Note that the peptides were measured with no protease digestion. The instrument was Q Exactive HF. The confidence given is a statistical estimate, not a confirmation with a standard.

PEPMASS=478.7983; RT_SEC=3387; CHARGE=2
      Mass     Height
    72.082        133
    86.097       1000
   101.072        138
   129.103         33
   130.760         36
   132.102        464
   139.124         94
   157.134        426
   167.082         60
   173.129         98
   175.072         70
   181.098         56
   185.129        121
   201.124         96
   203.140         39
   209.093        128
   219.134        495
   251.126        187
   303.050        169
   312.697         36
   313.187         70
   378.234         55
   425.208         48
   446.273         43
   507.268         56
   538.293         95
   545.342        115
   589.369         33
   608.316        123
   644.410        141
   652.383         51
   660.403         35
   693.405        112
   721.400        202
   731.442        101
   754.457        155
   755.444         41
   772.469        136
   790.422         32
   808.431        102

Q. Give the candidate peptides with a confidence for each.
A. AIQVVRSAL
P(correct): 0.99

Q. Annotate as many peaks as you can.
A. y1 at 132.102 | y2 at 203.140 | y4 at 446.273 | y5 at 545.342 | y6 at 644.410 | y7 at 772.469 | b2 at 185.129 | b3 at 313.187 | b7 at 754.457 | y7-NH3 at 755.444 | a2 at 157.134 | imm. V at 72.082 | imm. L/I at 86.097 | imm. Q at 101.072

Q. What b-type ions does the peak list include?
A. b2, b3 and b7.